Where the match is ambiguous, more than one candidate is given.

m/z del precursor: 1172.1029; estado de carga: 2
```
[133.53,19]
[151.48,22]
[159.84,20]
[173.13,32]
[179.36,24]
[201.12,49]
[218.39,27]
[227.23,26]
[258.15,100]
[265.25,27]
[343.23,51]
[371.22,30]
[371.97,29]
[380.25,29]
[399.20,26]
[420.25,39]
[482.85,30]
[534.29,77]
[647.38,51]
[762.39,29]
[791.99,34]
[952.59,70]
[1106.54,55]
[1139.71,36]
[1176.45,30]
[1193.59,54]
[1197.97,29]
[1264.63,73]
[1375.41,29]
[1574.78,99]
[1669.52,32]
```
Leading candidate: TVGIVGNQPNVASGC[+71.0371]LDINSSVK, 70%
Matched peaks: 173.13 a2, 201.12 b2, 258.15 b3, 343.23 a4, 371.22 b4, 420.25 y4, 534.29 y5, 647.38 y6, 762.39 y7, 1106.54 y10, 1193.59 y11, 1264.63 y12, 1574.78 y15

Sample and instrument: Source species: Mus musculus. Recorded for this sample: material: keratinocytes; genotype: Cre-inducible TurboID-MAP3K1 transgenic. The digestion used trypsin. Instrument and fragmentation method: Orbitrap Eclipse, HCD.